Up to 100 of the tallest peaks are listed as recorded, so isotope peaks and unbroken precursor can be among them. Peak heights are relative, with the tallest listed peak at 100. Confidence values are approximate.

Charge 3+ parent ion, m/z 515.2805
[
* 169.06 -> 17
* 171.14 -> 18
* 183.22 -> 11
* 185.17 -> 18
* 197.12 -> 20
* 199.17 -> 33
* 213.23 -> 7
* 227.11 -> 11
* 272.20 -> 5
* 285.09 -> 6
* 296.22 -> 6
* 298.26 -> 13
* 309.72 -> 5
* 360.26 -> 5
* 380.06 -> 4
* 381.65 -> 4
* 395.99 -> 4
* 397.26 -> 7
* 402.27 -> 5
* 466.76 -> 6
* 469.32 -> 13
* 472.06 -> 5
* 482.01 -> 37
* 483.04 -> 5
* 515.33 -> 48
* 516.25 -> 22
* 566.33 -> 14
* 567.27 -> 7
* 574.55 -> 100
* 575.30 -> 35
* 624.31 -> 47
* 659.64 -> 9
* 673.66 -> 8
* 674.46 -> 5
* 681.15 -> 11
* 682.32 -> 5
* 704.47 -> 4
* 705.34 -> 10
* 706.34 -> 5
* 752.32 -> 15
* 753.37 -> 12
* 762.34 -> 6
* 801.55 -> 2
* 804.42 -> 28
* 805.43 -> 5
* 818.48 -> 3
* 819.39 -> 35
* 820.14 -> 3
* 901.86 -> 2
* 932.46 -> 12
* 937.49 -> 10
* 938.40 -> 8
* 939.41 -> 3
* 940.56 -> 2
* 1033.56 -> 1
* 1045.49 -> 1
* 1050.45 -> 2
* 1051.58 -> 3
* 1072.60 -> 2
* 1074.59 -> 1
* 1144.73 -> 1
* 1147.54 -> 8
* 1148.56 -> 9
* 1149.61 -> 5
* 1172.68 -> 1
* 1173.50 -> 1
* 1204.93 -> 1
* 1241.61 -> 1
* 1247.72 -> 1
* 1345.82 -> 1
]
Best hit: TPVVPIK(+57.02)ADYMPR
Confidence: 90%
Mods: carbamidomethylation on K7
Elemental formula: C70H114N18O19S
Monoisotopic mass: 1542.8228 Da
Error: -2.0 ppm
Matched intensity: 45%
Cleavages seen: 9 of 12
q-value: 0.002
Precursor neutral mass: 1542.820 Da
Peak labels: y2 (272.20); y4 (566.33); y5 (681.15); y6 (752.32); y7 (937.49); y7^2 (469.32); y9 (1147.54); y9^2 (574.55); y10^2 (624.31); y11 (1345.82); y11^2 (673.66); y12^3 (482.01); b2 (199.17); b3 (298.26); b4 (397.26); a2 (171.14); y4 isotope (567.27); y5 isotope (682.32)

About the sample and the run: Taxon: Danio rerio. Recorded for this sample: material: extracellular vesicles. Digestion was done with trypsin. Instrument and fragmentation method: LTQ Orbitrap, HCD. The fragment scans are low resolution (about ±0.5 m/z).